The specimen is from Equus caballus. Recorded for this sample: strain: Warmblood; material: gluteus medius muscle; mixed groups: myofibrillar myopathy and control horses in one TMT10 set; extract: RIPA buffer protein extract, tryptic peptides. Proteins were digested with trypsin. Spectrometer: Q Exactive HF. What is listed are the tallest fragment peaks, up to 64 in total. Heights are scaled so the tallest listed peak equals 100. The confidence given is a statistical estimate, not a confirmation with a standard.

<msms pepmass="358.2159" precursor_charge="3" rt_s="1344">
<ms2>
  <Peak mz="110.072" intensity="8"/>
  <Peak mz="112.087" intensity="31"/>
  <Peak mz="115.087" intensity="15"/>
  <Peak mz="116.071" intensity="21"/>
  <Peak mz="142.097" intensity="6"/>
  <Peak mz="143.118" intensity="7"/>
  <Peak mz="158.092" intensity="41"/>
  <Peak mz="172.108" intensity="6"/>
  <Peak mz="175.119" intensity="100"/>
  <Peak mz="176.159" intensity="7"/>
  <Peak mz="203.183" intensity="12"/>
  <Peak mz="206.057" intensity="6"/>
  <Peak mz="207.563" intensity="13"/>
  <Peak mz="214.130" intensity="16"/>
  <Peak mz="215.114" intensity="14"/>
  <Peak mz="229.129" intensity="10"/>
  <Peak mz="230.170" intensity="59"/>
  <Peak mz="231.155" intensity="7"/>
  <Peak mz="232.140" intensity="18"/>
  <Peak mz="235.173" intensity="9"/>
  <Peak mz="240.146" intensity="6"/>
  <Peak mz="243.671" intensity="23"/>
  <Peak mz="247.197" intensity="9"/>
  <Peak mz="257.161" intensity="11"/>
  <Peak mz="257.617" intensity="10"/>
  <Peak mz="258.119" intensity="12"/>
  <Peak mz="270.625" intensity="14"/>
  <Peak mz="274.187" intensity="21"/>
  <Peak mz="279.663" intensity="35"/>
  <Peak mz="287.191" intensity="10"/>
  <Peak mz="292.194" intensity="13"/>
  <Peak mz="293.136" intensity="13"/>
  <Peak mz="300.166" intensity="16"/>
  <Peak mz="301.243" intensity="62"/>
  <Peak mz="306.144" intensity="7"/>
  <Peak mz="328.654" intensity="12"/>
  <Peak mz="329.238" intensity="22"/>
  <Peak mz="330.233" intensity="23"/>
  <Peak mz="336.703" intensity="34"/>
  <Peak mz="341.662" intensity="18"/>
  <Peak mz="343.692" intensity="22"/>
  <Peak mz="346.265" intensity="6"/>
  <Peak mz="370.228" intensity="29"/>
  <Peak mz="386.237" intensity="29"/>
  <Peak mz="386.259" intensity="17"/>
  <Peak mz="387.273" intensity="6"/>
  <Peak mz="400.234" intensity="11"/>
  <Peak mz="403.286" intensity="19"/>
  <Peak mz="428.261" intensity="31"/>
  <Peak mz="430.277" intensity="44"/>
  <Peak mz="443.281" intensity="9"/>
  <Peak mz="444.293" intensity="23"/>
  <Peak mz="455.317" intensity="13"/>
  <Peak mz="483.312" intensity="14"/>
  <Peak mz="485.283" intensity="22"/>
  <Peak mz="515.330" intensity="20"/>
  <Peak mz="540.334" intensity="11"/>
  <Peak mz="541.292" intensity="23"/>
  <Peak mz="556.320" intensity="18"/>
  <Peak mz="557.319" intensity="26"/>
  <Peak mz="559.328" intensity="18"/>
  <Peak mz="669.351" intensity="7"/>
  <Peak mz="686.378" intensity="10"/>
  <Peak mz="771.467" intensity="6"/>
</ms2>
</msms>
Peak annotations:
175.12	y1 +R
274.19	y2 +V
387.27	y3 +I
444.29	y4 +G
515.33	y5 +A
279.66	b3^2+ +(tmt)-RGD
686.38	b5 +AG
343.69	b5^2+
400.23	b6^2+ +I
158.09	y1-NH3
257.16	y2-NH3
541.29	b3-NH3
669.35	b5-NH3
112.09	imm(R-NH3)
230.17	cleaved tag
Interpretation: (tmt)-RGDAGIVR
Conf.: 99%
Mods: a TMT 6/10/11-plex tag on the N-terminus
Mass error: -8.7 ppm
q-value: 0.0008
Organism: Equus caballus
Measured neutral mass: 1071.626 Da